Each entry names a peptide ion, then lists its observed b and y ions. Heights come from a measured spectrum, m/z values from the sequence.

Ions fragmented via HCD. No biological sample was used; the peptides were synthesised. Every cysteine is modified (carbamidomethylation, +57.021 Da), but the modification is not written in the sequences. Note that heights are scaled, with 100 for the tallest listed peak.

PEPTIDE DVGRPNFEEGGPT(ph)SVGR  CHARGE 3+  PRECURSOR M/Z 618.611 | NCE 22
[215.103:23] (b2+), [232.140:13] (y2+), [331.209:11] (y3+), [348.657:69] (y6++), [377.168:45] (y7++),
[405.679:49] (y8++), [418.241:8] (y4+), [458.220:36] (b8++), [470.200:19] (y9++), [522.741:37] (b9++),
[579.762:17] (b11++), [639.321:9] (b6+), [696.308:22] (y6+), [713.804:9] (y13++), [753.329:19] (y7+),
[786.389:16] (b7+), [810.351:49] (y8+), [820.365:100] (y15++), [915.432:27] (b8+), [939.393:21] (y9+),
[1044.474:29] (b9+), [1101.496:19] (b10+), [1158.517:33] (b11+)

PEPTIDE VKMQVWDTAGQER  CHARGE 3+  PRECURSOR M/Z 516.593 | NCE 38
[175.119:29] (y1+), [228.171:10] (b2+), [304.162:9] (y2+), [359.211:2] (b3+), [432.220:9] (y3+),
[487.270:10] (b4+), [489.242:100] (y4+), [560.279:56] (y5+), [586.338:8] (b5+), [661.326:49] (y6+),
[776.353:36] (y7+), [887.444:3] (b7+), [962.433:8] (y8+)

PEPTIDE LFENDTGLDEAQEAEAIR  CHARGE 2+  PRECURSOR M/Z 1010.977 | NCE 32
[175.119:38] (y1+), [261.160:49] (b2+), [288.203:14] (y2+), [359.240:39] (y3+), [390.202:14] (b3+),
[488.283:19] (y4+), [504.245:3] (b4+), [559.320:48] (y5+), [619.272:10] (b5+), [688.362:34] (y6+),
[720.320:4] (b6+), [777.341:4] (b7+), [816.421:35] (y7+), [887.458:55] (y8+), [890.425:4] (b8+),
[1016.501:58] (y9+), [1131.528:100] (y10+), [1134.495:2] (b10+), [1244.612:32] (y11+), [1301.633:89] (y12+),
[1402.681:58] (y13+), [1517.708:25] (y14+), [1631.751:21] (y15+), [1760.793:11] (y16+)

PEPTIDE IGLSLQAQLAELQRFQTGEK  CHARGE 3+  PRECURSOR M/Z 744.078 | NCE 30
[147.113:12] (y1+), [171.113:23] (b2+), [284.197:12] (b3+), [333.177:8] (y3+), [371.229:19] (b4+),
[434.225:8] (y4+), [484.313:4] (b5+), [618.323:8] (y10++), [653.841:12] (y11++), [710.383:19] (y12++),
[774.412:31] (y13++), [809.931:88] (y14++), [865.453:35] (y7+), [873.960:92] (y15++), [930.502:54] (y16++),
[974.018:100] (y17++), [1030.560:19] (y18++), [1059.071:62] (y19++), [1106.595:4] (y9+), [1235.638:4] (y10+),
[1306.675:8] (y11+)

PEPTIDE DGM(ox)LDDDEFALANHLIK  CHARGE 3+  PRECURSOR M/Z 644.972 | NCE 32
[147.113:40] (y1+), [173.056:14] (b2+), [260.197:17] (y2+), [320.091:84] (b3+), [348.214:7] (y6++),
[373.281:15] (y3+), [404.756:8] (y7++), [440.274:6] (y8++), [510.340:15] (y4+), [513.808:7] (y9++),
[624.383:37] (y5+), [635.843:6] (y11++), [693.357:13] (y12++), [695.420:100] (y6+), [750.870:34] (y13++),
[808.504:100] (y7+), [879.541:74] (y8+), [907.299:18] (b8+), [1026.609:38] (y9+), [1155.652:5] (y10+)

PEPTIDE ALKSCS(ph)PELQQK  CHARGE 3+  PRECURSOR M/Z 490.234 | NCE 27
[147.113:21] (y1+), [185.128:32] (b2+), [258.661:16] (y4++), [275.171:16] (y2+), [371.708:24] (y6++),
[400.255:6] (b4+), [403.230:30] (y3+), [516.314:100] (y4+), [560.286:5] (b5+), [642.786:92] (y10++),
[645.357:40] (y5+), [699.328:23] (y11++), [742.409:20] (y6+), [953.380:5] (b8+)